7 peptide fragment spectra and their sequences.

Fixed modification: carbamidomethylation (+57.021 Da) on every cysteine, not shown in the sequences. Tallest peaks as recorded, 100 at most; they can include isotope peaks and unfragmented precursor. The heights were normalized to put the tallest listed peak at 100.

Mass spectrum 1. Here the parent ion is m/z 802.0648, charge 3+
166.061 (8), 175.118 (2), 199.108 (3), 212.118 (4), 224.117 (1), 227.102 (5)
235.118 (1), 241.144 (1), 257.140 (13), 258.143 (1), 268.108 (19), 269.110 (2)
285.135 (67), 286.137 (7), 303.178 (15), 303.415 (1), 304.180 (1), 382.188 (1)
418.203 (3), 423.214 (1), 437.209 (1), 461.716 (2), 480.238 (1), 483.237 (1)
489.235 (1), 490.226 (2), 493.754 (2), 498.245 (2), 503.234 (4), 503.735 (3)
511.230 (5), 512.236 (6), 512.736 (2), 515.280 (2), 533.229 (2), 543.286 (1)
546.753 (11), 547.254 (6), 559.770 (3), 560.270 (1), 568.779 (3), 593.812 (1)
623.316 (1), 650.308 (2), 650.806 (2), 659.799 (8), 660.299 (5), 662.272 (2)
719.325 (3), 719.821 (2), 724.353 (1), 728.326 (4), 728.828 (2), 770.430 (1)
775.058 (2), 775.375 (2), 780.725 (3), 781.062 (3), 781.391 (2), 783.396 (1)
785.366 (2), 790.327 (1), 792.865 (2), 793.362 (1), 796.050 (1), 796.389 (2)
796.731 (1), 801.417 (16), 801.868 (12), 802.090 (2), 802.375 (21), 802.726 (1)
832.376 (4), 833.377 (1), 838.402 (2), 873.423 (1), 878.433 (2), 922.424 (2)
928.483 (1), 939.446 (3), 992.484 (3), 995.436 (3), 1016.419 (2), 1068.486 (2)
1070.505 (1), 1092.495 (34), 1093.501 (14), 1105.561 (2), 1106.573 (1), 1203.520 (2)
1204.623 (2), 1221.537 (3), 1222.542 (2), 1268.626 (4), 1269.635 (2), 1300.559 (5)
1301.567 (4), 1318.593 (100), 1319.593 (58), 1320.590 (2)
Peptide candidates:
1. (ac)-M(ox)DIRPNHTIYINNM(ox)NDKIK (good)
Monoisotopic mass: 2403.1675 Da; Mass error: +2.1 ppm; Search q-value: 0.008; Neutral mass: 2403.173 Da; Order taken from the database: M1-N6, N13-K19
Explained peaks:
512.236 b8^2+
503.234 b8-H2O^2+
1268.626 y10
992.484 y8
780.725 parent-CH4SO^3+
781.062 parent-CH4SO^3+ M+1
568.779 b9^2+
503.735 b8-H2O^2+ M+1
559.770 b9-H2O^2+
650.806 b10^2+ M+1
461.716 b7^2+
1204.623 y10-CH4SO
1105.561 y9
650.308 b10^2+
785.366 b6
781.391 parent-CH4SO^3+ M+2
796.389 parent-NH3^3+
878.433 y7
1269.635 y10 M+1
512.736 b8^2+ M+1
922.424 b7
928.483 y8-CH4SO
1106.573 y9 M+1
796.050 parent-H2O^3+
560.270 b9-H2O^2+ M+1

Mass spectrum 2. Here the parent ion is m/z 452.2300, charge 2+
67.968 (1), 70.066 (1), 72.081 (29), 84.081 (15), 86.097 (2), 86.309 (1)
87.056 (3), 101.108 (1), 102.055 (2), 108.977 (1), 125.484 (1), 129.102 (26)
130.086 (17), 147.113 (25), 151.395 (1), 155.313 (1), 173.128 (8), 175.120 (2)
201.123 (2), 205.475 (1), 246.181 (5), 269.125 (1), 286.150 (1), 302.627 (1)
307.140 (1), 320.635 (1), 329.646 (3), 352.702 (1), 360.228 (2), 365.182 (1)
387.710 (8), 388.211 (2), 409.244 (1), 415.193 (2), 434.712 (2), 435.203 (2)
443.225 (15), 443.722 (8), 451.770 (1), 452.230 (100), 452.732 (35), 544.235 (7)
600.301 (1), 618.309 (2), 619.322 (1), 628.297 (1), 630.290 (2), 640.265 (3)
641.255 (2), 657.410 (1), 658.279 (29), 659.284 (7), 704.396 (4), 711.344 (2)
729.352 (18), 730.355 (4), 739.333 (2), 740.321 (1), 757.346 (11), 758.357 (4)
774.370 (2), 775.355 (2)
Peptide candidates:
1. EREENVK (firm)
Monoisotopic mass: 902.4458 Da; Mass error: -0.3 ppm; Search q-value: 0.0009; Neutral mass: 902.445 Da; Order taken from the database: none
Explained peaks:
452.230 parent^2+
452.732 parent^2+ M+1
658.279 b5
72.081 V immonium
129.102 y1-H2O
147.113 y1
729.352 a6
130.086 y1-NH3
443.225 parent-H2O^2+
84.081 K-NH3 immonium
757.346 b6
387.710 y6^2+
443.722 parent-H2O^2+ M+1
659.284 b5 M+1
544.235 b4
246.181 y2
758.357 b6 M+1
730.355 a6 M+1
87.056 N immonium
640.265 b5-H2O
329.646 b5^2+
641.255 b5-NH3
618.309 y5
388.211 y6^2+ M+1
415.193 b3
739.333 b6-H2O
102.055 a1
360.228 y3
740.321 b6-NH3
286.150 b2
269.125 b2-NH3
600.301 y5-H2O
101.108 K immonium
320.635 b5-H2O^2+

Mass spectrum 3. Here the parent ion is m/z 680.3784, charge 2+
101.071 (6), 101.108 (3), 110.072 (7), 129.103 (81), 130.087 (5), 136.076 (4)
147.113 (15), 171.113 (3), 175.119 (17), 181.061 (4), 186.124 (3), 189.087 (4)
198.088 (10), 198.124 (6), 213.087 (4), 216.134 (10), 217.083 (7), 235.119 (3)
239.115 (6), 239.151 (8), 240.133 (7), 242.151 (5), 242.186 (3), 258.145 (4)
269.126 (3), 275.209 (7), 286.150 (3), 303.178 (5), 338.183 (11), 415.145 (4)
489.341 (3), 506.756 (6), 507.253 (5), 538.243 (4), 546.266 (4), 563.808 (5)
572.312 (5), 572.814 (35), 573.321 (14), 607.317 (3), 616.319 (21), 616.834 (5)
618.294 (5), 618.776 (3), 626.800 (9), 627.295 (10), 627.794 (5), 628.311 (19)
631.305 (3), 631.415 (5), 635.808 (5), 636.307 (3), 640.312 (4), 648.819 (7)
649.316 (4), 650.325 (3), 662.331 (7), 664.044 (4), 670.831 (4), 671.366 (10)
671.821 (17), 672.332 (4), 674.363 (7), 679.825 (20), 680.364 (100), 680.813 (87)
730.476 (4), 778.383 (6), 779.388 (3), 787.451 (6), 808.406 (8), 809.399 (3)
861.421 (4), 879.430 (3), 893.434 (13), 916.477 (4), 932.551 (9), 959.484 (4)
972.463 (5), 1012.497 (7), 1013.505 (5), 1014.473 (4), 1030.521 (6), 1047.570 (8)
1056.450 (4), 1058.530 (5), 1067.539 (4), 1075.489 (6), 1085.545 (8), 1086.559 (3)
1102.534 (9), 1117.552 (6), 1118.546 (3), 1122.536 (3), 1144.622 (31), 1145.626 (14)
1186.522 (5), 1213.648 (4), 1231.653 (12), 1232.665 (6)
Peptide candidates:
1. KSPDSDVAATLKK (firm)
Monoisotopic mass: 1358.7405 Da; Mass error: +1.3 ppm; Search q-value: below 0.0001; Neutral mass: 1358.742 Da; Order taken from the database: S5-D6
Explained peaks:
129.103 y1-H2O
572.814 y11^2+
1144.622 y11
147.113 y1
573.321 y11^2+ M+1
1145.626 y11 M+1
1231.653 y12
671.366 parent-H2O^2+
216.134 b2
932.551 y9
1085.545 b11
1047.570 y10
275.209 y2
198.124 b2-H2O
1232.665 y12 M+1
130.087 y1-NH3
631.415 y6
242.151 int. VAA
563.808 y11-H2O^2+
972.463 b10
730.476 y7
1067.539 b11-H2O
1213.648 b12
415.145 int. PDSD
101.108 a1
489.341 y4

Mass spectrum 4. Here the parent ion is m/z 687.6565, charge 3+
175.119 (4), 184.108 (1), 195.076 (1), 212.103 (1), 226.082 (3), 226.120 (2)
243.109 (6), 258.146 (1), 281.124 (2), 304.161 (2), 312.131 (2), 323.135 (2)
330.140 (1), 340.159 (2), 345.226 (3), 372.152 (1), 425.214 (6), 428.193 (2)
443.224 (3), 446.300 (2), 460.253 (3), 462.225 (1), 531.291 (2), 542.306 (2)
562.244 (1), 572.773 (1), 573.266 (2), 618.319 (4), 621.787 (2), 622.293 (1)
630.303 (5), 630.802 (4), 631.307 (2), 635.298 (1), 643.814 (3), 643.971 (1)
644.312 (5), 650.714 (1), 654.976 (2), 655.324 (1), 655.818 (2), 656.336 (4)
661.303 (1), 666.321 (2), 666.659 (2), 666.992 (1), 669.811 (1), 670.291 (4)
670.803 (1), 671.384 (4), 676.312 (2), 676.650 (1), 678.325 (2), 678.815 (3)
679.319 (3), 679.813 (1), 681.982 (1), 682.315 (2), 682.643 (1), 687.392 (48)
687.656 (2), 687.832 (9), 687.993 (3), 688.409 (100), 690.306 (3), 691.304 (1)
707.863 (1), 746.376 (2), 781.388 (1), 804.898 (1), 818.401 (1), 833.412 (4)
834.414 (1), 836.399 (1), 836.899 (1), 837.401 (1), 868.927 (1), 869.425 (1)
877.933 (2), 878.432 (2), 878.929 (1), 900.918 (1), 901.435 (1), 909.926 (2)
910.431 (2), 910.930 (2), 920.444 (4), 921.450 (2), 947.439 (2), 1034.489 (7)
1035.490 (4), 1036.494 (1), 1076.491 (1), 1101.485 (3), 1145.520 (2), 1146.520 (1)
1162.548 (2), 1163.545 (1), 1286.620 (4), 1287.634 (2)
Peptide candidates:
1. NQEQM(ox)KPLEEKQEEER (firm)
Monoisotopic mass: 2059.9480 Da; Mass error: -0.2 ppm; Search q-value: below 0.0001; Neutral mass: 2059.948 Da; Order taken from the database: N1-Q2, P7-L8
Explained peaks:
243.109 b2
644.312 y10^2+ M+1
1286.620 y10
175.119 y1
687.993 parent^3+ M+1
690.306 y5
643.814 y10^2+
226.082 b2-NH3
910.431 y14^2+ M+1
909.926 y14^2+
304.161 y2
947.439 y7
878.432 y14-CH4SO^2+ M+1
687.656 parent^3+
666.659 parent-CH4SO^3+ M+1
682.315 parent-NH3^3+ M+1
910.930 y14^2+ M+2
666.321 parent-CH4SO^3+
877.933 y14-CH4SO^2+
562.244 y4
836.899 y13-NH3^2+
681.982 parent-NH3^3+
837.401 y13-NH3^2+ M+1
818.401 y6
1076.491 y8
781.388 y12^2+
878.929 y14-CH4SO^2+ M+2
372.152 b3
691.304 y5 M+1
666.992 parent-CH4SO^3+ M+2
836.399 y13-H2O^2+
635.298 y10-NH3^2+
900.918 y14-H2O^2+
707.863 y11^2+

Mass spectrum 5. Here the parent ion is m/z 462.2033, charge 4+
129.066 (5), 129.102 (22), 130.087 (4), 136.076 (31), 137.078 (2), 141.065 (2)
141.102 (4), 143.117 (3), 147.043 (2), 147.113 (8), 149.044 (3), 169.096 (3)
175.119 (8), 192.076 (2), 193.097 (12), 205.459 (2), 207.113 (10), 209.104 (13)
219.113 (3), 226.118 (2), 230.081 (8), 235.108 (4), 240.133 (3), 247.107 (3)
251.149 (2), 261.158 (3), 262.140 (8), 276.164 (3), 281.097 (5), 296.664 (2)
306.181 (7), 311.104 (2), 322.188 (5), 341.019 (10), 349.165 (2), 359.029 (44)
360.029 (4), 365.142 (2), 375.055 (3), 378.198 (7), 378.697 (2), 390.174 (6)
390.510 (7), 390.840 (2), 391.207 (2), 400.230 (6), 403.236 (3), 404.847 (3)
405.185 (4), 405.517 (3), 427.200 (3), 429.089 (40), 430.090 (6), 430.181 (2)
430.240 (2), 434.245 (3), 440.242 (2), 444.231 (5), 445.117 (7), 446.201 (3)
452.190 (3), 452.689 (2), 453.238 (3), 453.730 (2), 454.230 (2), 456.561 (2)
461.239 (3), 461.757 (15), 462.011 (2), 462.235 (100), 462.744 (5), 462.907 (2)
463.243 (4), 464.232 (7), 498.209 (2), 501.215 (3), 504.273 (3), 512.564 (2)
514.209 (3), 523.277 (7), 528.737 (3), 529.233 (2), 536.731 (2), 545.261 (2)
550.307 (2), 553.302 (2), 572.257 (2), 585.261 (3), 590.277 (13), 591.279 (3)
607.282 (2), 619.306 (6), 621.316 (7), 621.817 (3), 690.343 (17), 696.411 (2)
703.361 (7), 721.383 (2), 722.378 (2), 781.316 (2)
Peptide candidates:
1. YM(ox)VENHGEDYKAM(ox)AR (good)
Monoisotopic mass: 1844.7822 Da; Mass error: +1.0 ppm; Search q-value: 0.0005; Neutral mass: 1844.784 Da; Order taken from the database: Y1-M2, V3-H6, G7-D9, A12-A14
Explained peaks:
136.076 Y immonium
175.119 y1
464.232 y4
378.198 y6^2+
400.230 y4-CH4SO
247.107 b2-CH4SO
427.200 y7-NH3^2+
528.737 y9^2+
446.201 parent-CH4SO^4+
137.078 Y immonium M+1
378.697 y6^2+ M+1
512.564 y13^3+
296.664 y5^2+
311.104 b2

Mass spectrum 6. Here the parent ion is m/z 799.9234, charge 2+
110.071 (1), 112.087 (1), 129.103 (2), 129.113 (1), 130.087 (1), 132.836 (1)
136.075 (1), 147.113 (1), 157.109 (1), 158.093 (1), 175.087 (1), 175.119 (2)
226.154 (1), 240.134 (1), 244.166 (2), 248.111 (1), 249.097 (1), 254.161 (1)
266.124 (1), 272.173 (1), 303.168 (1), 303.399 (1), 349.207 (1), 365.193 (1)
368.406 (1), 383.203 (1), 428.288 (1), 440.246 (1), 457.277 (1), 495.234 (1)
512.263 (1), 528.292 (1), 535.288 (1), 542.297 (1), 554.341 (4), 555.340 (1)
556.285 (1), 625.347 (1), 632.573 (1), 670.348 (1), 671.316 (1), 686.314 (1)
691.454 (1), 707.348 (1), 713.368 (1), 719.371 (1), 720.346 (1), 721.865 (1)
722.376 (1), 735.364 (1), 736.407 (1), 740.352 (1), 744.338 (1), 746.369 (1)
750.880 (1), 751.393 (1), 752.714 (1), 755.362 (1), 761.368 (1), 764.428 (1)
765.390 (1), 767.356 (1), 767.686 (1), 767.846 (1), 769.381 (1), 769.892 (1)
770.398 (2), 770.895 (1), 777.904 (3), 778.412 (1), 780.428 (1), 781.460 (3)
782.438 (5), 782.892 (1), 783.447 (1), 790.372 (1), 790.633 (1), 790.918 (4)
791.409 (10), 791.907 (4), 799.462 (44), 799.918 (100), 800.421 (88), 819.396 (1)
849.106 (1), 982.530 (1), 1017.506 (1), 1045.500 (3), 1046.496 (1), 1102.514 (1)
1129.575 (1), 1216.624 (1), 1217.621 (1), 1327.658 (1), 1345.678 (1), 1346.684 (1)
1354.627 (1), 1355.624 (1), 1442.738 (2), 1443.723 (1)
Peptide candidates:
1. RPESFTTPEGPKPR (firm)
Monoisotopic mass: 1597.8213 Da; Mass error: +6.9 ppm; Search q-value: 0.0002; Neutral mass: 1597.832 Da; Order taken from the database: S4-F5, P8-E9, P11-K12
Explained peaks:
799.918 parent^2+
800.421 parent^2+ M+1
791.409 parent-NH3^2+
791.907 parent-NH3^2+ M+1
790.918 parent-H2O^2+
554.341 y5
1045.500 b9
175.119 y1
1442.738 y13
1046.496 b9 M+1
157.109 y1-H2O
1216.624 y11
721.865 y13^2+
254.161 b2
555.340 y5 M+1
365.193 b3-H2O
1345.678 y12
383.203 b3
272.173 y2
112.087 R-NH3 immonium
780.428 y7
226.154 int. PK
1217.621 y11 M+1
1346.684 y12 M+1
129.113 a1
982.530 y9
1327.658 b12
819.396 b7
1102.514 b10
158.093 y1-NH3

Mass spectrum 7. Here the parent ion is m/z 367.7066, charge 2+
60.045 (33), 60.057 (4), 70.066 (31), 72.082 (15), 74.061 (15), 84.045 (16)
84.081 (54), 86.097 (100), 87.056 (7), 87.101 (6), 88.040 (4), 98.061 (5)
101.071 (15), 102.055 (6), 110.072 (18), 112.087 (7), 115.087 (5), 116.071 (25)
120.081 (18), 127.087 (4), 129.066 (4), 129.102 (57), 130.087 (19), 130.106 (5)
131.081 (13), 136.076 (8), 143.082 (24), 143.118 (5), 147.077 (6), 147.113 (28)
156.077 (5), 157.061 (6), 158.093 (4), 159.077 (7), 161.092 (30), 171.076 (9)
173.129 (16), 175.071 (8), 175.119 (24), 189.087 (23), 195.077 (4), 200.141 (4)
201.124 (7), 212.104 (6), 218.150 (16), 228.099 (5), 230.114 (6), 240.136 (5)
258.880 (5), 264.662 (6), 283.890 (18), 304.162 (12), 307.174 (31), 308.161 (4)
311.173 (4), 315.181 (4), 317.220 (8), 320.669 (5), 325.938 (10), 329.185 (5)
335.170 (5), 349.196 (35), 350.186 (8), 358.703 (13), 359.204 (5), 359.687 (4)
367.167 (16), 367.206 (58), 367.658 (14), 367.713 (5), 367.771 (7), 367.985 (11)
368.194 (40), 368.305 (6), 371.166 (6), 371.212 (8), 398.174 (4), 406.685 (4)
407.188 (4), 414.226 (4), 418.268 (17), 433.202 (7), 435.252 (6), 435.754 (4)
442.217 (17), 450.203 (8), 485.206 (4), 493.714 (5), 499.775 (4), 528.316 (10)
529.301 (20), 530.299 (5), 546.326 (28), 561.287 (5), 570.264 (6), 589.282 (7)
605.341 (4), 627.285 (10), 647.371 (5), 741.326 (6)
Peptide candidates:
1. STQTVAK (firm)
Monoisotopic mass: 733.3970 Da; Mass error: +2.2 ppm; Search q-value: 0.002; Neutral mass: 733.399 Da; Order taken from the database: none
Explained peaks:
129.102 y1-H2O
84.081 K-NH3 immonium
60.045 a1
161.092 a2
546.326 y5
147.113 y1
189.087 b2
529.301 y5-NH3
130.087 y1-NH3
418.268 y4
84.045 Q-NH3 immonium
218.150 y2
74.061 T immonium
101.071 Q immonium
72.082 V immonium
358.703 parent-H2O^2+
528.316 y5-H2O
171.076 b2-H2O
317.220 y3
201.124 y2-NH3
264.662 y5-H2O^2+
359.204 parent-H2O^2+ M+1
329.185 int. QTV
647.371 y6
530.299 y5-NH3 M+1
130.106 y1-H2O M+1
311.173 int. QTV-H2O
200.141 y2-H2O
315.181 y6-H2O^2+

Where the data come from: The sample is from Homo sapiens. The protein sample was treated with trypsin for digestion. Fragmentation by HCD; spectra measured on Q Exactive HF.